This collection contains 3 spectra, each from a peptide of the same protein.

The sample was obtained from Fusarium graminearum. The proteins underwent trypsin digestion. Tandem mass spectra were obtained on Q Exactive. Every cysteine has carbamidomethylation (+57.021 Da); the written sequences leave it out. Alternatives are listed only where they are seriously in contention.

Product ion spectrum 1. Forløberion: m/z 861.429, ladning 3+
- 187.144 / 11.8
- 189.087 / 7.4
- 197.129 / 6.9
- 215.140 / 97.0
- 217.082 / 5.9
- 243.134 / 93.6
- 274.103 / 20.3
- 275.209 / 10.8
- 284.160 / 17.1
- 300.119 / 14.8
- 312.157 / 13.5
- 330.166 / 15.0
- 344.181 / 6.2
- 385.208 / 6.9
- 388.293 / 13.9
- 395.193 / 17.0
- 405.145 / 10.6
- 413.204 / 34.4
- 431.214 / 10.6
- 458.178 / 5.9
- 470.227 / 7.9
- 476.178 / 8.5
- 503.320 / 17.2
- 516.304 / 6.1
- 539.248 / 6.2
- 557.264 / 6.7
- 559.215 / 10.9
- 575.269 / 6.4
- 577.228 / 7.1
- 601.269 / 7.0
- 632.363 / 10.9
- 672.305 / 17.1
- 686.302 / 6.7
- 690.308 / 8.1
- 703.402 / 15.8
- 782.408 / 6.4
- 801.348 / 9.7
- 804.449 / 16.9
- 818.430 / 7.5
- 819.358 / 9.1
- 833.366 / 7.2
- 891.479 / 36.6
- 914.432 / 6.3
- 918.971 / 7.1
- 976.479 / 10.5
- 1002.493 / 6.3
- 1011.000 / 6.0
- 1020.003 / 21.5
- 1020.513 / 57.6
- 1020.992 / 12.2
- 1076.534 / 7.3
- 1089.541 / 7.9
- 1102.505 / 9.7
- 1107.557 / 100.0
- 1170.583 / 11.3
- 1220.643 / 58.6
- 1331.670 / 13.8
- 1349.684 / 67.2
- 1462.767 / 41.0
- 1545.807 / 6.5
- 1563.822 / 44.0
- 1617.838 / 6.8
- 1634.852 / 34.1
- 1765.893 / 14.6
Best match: IESTISDAMATLEISESTAEDLKK 0.99
What each peak is:
* 189.087 = internal ST
* 215.140 = a2
* 217.082 = internal ES
* 243.134 = b2
* 274.103 = internal SDA
* 275.209 = y2
* 312.157 = b3-H2O
* 330.166 = b3
* 344.181 = internal TLE
* 388.293 = y3
* 405.145 = internal SDAM
* 413.204 = b4-H2O
* 431.214 = b4
* 503.320 = y4
* 632.363 = y5
* 703.402 = y6
* 782.408 = y14²⁺
* 804.449 = y7
* 891.479 = y8
* 918.971 = y17²⁺
* 976.479 = y18²⁺
* 1011.000 = y19-H2O²⁺
* 1020.003 = y19²⁺
* 1020.513 = y9
* 1076.534 = y20²⁺
* 1089.541 = y10-H2O
* 1102.505 = b11-H2O
* 1107.557 = y10
* 1170.583 = y22²⁺
* 1220.643 = y11
* 1331.670 = y12-H2O
* 1349.684 = y12
* 1462.767 = y13
* 1545.807 = y14-H2O
* 1563.822 = y14
* 1617.838 = y15-NH3
* 1634.852 = y15
* 1765.893 = y16

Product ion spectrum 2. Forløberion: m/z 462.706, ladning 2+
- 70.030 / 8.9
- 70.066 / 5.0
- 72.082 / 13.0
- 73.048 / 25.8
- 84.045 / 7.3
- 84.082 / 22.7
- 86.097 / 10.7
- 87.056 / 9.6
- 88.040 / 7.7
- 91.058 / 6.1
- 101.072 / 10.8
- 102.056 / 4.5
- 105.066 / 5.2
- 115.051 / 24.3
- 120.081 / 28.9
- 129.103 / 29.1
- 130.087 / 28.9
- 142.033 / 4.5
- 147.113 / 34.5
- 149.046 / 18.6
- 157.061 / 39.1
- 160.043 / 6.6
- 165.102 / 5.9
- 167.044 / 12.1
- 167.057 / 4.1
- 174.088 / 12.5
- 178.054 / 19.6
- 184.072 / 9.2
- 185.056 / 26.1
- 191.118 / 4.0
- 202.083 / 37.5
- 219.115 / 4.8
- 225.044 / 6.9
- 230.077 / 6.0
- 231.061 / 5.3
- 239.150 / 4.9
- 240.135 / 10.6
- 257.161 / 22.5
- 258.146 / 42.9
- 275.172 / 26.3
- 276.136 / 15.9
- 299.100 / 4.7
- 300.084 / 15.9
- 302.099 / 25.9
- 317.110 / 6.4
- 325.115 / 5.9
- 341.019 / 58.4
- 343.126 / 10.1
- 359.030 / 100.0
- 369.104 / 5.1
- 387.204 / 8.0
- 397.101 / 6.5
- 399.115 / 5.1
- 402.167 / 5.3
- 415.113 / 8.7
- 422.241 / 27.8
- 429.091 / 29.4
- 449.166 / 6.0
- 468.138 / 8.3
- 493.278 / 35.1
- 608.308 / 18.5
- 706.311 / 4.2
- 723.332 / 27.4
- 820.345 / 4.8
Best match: SNDDAFQK 0.99
What each peak is:
* 84.045 = imm(Q-NH3)
* 84.082 = imm(K-NH3)
* 87.056 = imm(N)
* 88.040 = imm(D)
* 101.072 = imm(Q)
* 120.081 = imm(F)
* 129.103 = y1-H2O
* 130.087 = y1-NH3
* 147.113 = y1
* 174.088 = a2
* 184.072 = b2-H2O
* 185.056 = b2-NH3
* 202.083 = b2
* 257.161 = y2-H2O
* 258.146 = y2-NH3
* 275.172 = y2
* 299.100 = b3-H2O
* 300.084 = b3-NH3
* 302.099 = internal DDA
* 317.110 = b3
* 415.113 = b4-NH3
* 422.241 = y3
* 449.166 = internal DDAF
* 493.278 = y4
* 608.308 = y5
* 706.311 = y6-NH3
* 723.332 = y6
* 820.345 = y7-NH3

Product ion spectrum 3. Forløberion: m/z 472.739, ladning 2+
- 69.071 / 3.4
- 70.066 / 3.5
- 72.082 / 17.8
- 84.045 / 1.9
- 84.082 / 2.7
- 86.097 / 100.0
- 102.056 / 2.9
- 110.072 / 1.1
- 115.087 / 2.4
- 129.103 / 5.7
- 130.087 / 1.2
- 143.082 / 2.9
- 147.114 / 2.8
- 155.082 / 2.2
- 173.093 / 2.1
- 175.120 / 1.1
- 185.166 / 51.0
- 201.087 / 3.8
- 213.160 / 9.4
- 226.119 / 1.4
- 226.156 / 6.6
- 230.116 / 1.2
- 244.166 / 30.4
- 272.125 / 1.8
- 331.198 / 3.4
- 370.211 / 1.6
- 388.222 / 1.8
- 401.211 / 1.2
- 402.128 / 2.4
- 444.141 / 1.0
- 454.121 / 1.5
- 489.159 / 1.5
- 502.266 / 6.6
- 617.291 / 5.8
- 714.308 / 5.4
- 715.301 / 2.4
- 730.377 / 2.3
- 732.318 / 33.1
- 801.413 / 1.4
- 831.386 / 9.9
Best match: IVDDNGSPK 0.99
What each peak is:
* 70.066 = imm(P)
* 72.082 = imm(V)
* 84.082 = imm(K-NH3)
* 86.097 = imm(L/I)
* 129.103 = y1-H2O
* 130.087 = y1-NH3
* 147.114 = y1
* 185.166 = a2
* 213.160 = b2
* 226.156 = y2-H2O
* 244.166 = y2
* 331.198 = y3
* 370.211 = y4-H2O
* 388.222 = y4
* 402.128 = internal DDNG
* 502.266 = y5
* 617.291 = y6
* 714.308 = y7-H2O
* 732.318 = y7
* 831.386 = y8

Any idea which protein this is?
non-chaperonin molecular chaperone ATPase (FUG_LOCUS257980, A0A2H3GBU1, Gibberella zeae).

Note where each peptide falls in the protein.
IVDDNGSPK (97-105), SNDDAFQK (532-539), IESTISDAMATLEISESTAEDLKK (575-598).

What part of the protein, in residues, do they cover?
The peptides include 41 of the 614 residues of the protein (7%).